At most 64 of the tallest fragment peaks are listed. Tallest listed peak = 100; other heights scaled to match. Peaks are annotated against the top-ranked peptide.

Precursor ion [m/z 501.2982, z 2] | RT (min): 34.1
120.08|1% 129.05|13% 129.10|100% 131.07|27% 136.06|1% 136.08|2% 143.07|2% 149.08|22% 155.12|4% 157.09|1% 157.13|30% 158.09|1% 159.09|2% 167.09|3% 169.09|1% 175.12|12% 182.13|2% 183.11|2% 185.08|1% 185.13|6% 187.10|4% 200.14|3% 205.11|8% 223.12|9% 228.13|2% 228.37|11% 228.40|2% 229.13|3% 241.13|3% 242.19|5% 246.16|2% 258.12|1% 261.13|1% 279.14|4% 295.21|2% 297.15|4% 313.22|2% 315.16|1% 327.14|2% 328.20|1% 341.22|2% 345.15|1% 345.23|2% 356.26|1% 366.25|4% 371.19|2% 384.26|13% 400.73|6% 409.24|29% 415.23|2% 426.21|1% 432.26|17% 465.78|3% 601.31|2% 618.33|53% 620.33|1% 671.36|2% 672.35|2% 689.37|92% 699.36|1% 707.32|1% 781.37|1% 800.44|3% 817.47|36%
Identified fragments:
175.12  y_1
246.16  y_2
345.23  y_3
432.26  y_4
618.33  y_5
689.37  y_6
817.47  y_7
409.24  y_7(2+)
465.78  y_8(2+)
185.13  b_2
313.22  b_3
384.26  b_4
158.09  y_1-NH3
229.13  y_2-NH3
328.20  y_3-NH3
415.23  y_4-NH3
601.31  y_5-NH3
671.36  y_6-H2O
672.35  y_6-NH3
800.44  y_7-NH3
400.73  y_7-NH3(2+)
295.21  b_3-H2O
366.25  b_4-H2O
157.13  a_2
356.26  a_4
200.14  int(KA)
242.19  int(LK)
258.12  int(AW)
327.14  int(AWS-H2O)
345.15  int(AWS)
159.09  immonium W
Assignment: ALKAWSVAR
Confidence: very strong
PTMs: none | Elemental formula: C46H76N14O11 | Calculated mass: 1000.5818 Da | Mass error: +0.0 ppm | From protein: Albumin (ALB, P02769) | Species: Bos taurus | Neutral mass: 1000.582 Da | Residues whose order the peaks leave open: none

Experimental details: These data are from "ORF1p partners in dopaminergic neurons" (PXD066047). Species in the dataset: Homo sapiens and Mus musculus. The sample: material: differentiated dopaminergic neurons. Proteins were subjected to digestion with trypsin. Fragmentation was carried out by HCD, with Orbitrap Exploris 480 as the instrument.